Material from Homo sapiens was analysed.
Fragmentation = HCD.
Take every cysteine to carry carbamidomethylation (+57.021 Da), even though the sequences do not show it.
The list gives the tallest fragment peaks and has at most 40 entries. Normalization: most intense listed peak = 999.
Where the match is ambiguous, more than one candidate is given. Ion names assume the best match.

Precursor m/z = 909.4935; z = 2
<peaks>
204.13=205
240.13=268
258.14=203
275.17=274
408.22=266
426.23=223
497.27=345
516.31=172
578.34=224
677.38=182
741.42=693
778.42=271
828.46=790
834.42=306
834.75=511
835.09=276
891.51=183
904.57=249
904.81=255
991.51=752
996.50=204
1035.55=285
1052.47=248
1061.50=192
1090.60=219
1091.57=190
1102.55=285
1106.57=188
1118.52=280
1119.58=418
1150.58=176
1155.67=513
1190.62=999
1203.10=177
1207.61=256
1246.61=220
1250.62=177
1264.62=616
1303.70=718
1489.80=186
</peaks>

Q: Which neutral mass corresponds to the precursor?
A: 1816.972 Da, i.e. (m/z − 1.00728) × 2.

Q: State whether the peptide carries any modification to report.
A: No modifications to list.

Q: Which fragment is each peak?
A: 204.13 y2, 240.13 b3-H2O, 258.14 b3, 275.17 y3, 497.27 b6-H2O, 516.31 y5, 741.42 y7, 828.46 y8, 991.51 y9, 1102.55 y10-NH3, 1119.58 y10, 1190.62 y11, 1303.70 y12, 1489.80 y14

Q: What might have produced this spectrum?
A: GSLASVLAQYSPQQLAGK
Conf.: 0.99
Likely also present: NLVQHGITNLCVIGGDGSLTGANIFR, 3+, precursor 909.47. Ions: 677.38 y6, 778.42 y7, 891.51 y8, 1035.55 y10, 1090.60 b10, 1207.61 y12, 1250.62 b11, 1264.62 y13